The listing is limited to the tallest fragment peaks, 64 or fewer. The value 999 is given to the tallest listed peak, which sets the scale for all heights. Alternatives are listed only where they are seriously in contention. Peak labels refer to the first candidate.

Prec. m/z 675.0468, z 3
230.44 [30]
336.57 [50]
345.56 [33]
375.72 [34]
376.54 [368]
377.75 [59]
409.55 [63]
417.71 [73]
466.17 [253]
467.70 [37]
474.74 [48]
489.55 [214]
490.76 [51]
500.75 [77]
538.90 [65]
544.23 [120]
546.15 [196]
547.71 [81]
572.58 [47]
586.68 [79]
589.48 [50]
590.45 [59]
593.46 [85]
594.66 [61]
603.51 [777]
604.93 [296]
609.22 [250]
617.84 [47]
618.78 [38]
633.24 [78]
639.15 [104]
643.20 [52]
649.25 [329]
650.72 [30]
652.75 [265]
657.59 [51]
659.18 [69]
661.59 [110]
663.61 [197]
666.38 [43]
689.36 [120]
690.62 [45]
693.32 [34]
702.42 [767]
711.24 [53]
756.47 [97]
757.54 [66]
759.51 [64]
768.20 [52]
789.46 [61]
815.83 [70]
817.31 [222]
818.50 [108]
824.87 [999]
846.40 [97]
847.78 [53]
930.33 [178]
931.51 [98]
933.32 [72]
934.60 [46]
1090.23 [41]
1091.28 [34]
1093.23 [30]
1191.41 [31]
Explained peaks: 824.87 (b14++) | 603.51 (y3) | 702.42 (y4) | 376.54 (y1) | 652.75 (b11-H2O++ or b11-NH3++) | 466.17 (b7++) | 609.22 (b10-H2O++ or b10-NH3++) | 817.31 (b6) | 489.55 (y2) | 546.15 (b8++) | 930.33 (b7) | 689.36 (b5) | 661.59 (b11++) | 818.50 (b6 13C) | 931.51 (b7 13C) | 846.40 (y6) | 547.71 (y8++) | 789.46 (y5) | 590.45 (b4) | 589.48 (b9++) | 617.84 (b10++)
Top candidate: [TMT6plex]-STATVQIC[Carbamidomethyl]SGSVNLK[TMT6plex] (99%)
Modified residues: a TMT 6/10/11-plex tag on the N-terminus, carbamidomethylation on C8 and a TMT 6/10/11-plex tag on K15
Chemical formula: C80[13C]8H153N21[15N]2O28S
Calculated monoisotopic mass: 2022.1185 Da
Precursor error: +0.0 ppm
Backbone bonds with an ion: 11 of 14
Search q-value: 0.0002
Organism: Homo sapiens
Observed mass: 2022.119 Da
Order not fixed by the main ion series: S1-T4

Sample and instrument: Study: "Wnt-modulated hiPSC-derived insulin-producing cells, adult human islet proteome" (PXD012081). Material from Homo sapiens was analysed. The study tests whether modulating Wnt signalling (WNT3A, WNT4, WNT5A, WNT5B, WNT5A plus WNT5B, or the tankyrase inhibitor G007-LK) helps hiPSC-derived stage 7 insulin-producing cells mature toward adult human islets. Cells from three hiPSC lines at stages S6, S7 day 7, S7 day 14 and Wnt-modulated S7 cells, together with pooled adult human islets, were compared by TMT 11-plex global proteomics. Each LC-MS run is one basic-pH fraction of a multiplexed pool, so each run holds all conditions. Digest: trypsin. Instrument and fragmentation method: Orbitrap Fusion, CID. Expect fragment mass errors of up to 0.5 m/z.